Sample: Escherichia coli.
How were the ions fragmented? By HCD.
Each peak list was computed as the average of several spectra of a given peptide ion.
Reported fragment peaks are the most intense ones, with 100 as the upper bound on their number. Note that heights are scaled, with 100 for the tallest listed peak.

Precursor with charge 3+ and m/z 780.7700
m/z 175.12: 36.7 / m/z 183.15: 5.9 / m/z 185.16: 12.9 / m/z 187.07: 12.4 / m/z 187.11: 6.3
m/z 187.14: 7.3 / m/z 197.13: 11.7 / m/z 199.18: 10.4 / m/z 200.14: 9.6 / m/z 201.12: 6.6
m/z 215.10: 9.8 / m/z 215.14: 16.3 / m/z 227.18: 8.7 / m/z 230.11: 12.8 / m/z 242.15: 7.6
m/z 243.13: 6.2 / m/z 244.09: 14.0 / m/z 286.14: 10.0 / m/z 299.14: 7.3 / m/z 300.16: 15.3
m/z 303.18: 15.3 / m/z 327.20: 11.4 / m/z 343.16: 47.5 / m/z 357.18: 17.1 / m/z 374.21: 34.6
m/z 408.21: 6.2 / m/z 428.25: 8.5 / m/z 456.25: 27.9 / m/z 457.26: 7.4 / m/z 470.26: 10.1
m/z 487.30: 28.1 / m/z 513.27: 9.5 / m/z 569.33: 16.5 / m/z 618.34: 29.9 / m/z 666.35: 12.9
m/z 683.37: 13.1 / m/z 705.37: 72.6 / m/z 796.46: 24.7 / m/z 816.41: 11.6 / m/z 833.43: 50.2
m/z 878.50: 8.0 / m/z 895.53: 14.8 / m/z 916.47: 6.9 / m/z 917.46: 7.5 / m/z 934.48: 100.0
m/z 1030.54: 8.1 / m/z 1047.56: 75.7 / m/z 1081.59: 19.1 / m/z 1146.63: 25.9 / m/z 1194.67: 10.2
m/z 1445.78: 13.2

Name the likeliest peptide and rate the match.
* VDQLINLVGELVITQSMLAQR, almost certain

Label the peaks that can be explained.
175.12	y1
303.18	y2
374.21	y3
487.30	y4
618.34	y5
705.37	y6
833.43	y7
934.48	y8
1047.56	y9
1146.63	y10
1445.78	y13
215.10	b2
343.16	b3
456.25	b4
569.33	b5
683.37	b6
796.46	b7
895.53	b8
1081.59	b10
1194.67	b11
816.41	y7-NH3
408.21	y7-H2O 2+
916.47	y8-H2O
917.46	y8-NH3
1030.54	y9-NH3
666.35	b6-NH3
878.50	b8-NH3
187.11	a2
428.25	a4
187.07	int(GE)
187.14	int(IT-CO)
197.13	int(IT-H2O)
199.18	int(LI-CO)
215.14	int(IT)
227.18	int(LI)
230.11	int(TQ)
242.15	int(QL)
243.13	int(EL)
244.09	int(DQ)
286.14	int(VGE)
300.16	int(GEL)
327.20	int(NLV)
357.18	int(DQL)
470.26	int(DQLI)
457.26	b4 iso1